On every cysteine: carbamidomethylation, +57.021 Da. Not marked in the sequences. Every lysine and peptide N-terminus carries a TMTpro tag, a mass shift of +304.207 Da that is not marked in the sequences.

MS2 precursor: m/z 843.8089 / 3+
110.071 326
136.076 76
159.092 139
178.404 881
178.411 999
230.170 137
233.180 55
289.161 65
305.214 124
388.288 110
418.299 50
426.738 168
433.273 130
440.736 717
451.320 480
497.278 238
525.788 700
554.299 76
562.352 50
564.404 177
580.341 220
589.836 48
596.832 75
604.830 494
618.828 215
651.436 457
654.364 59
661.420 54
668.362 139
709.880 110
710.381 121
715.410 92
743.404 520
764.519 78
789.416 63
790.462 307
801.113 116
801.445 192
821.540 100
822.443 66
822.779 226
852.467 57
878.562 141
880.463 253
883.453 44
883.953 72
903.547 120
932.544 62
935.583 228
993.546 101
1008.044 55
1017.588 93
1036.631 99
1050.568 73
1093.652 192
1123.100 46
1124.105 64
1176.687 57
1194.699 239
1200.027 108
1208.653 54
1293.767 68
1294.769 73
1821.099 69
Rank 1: QFYHLGWVTGTGGGISLK
Probability: 99%
Calculated monoisotopic mass: 2528.4037 Da
Explained intensity: 58%
Bonds covered: 17 of 17
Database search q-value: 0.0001
Taxon: Homo sapiens
Annotated peaks:
mz,ion
110.071,imm H
136.076,imm Y
159.092,imm W
305.214,whole tag
433.273,b1
440.736,b4++
451.320,y1
497.278,b5++
525.788,b6++
564.404,y2
580.341,b2
618.828,b7++
651.436,y3
668.362,b8++
709.880,b9-H2O++
710.381,b9-H2O++ 13C
715.410,a3
743.404,b3
764.519,y4
821.540,y5
852.467,a4
878.562,y6
880.463,b4
883.453,b14++
883.953,b14++ 13C
935.583,y7
993.546,b5
1036.631,y8
1050.568,b6
1093.652,y9
1176.687,y10-H2O
1194.699,y10
1293.767,y11
1294.769,y11 13C

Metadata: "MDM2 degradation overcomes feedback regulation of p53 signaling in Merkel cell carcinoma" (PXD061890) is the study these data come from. The sample was sourced from Homo sapiens. Cells lysed in 8 M urea/EPPS, reduced (TCEP), alkylated (iodoacetamide), methanol-chloroform precipitated, trypsin digested, TMT labelled and fractionated; analysed on Orbitrap Fusion Lumos. The sample was digested using trypsin. Tandem mass spectra were obtained on Orbitrap Fusion Lumos by means of HCD fragmentation.